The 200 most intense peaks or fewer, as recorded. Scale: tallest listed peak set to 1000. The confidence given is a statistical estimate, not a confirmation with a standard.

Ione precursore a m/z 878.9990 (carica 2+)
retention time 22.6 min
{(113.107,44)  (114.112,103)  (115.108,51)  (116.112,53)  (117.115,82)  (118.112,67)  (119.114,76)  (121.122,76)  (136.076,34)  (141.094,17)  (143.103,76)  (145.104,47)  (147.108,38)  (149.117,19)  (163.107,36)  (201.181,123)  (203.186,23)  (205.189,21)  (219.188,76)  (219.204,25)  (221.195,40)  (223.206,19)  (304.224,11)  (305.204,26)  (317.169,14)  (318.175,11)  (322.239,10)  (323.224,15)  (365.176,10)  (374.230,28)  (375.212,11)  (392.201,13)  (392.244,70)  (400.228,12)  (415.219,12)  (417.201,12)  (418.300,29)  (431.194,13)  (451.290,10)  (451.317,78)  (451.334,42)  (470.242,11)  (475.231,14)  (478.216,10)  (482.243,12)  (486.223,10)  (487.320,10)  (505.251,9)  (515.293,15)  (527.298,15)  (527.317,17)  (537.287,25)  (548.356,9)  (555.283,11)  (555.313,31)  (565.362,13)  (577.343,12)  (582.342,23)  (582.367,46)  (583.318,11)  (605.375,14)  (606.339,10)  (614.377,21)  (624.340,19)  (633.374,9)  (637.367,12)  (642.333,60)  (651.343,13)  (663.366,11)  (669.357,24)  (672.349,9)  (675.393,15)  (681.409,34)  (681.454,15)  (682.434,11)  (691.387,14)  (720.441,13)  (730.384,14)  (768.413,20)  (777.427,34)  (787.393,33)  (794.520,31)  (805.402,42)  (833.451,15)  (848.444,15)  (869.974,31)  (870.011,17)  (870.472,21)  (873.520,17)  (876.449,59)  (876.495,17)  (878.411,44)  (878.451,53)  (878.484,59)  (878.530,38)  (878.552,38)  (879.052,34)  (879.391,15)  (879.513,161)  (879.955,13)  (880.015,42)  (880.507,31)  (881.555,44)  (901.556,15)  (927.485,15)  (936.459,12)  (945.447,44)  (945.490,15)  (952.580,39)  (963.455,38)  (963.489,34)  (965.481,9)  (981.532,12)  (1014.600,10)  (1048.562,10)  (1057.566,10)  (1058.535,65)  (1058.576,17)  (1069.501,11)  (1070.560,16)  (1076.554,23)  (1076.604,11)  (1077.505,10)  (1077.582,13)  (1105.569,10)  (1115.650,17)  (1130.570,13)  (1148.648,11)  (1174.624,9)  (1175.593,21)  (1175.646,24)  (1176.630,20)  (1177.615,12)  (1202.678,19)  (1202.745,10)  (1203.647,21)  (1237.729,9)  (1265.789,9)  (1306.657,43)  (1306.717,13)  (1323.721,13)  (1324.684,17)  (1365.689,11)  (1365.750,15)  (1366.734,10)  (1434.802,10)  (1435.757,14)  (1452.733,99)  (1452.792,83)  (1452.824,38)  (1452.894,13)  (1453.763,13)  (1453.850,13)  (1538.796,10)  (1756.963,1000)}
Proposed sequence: [+304.2054]-SYSYASIVMK[+304.2054] [99%]
PTMs: an iTRAQ 8-plex tag on the N-terminus and an iTRAQ 8-plex tag on K10; Chemical formula: C66[13C]14H129N17[15N]2O22S; Monoisotopic mass: 1755.9691 Da; Error: +8.2 ppm; Matched intensity: 30%; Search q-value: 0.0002; Source protein: Ras GTPase-activating protein-binding protein (Ahy_B01g056636, A0A445AZ83); Observed mass: 1755.983 Da; Order taken from the database: none
Matched peaks:
114.112 reporter ion
117.115 reporter ion
451.317 y1
121.122 reporter ion
119.114 reporter ion
392.244 b1
118.112 reporter ion
1058.535 b7-H2O
642.333 b3
876.449 b5
116.112 reporter ion
115.108 reporter ion
582.367 y2
113.107 reporter ion
881.555 y5
945.447 b6-H2O
1306.657 b9
805.402 b4
952.580 y6
963.489 b6
136.076 imm Y
787.393 b4-H2O
555.313 b2
869.974 precursor-H2O++
794.520 y4
537.287 b2-H2O
1175.646 b8
1076.554 b7
870.472 precursor-H2O++ M+1
1202.678 y8
624.340 b3-H2O
527.317 a2
1115.650 y7
848.444 a5
1365.750 y9
1048.562 a7

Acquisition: Source organism: Arachis hypogaea. Sample conditions: run type: fraction series; material: shell; extract: high-pH reversed-phase peptide fraction; itraq channels: mixed treatment conditions. For digestion, trypsin was used. Which instrument? TripleTOF 5600.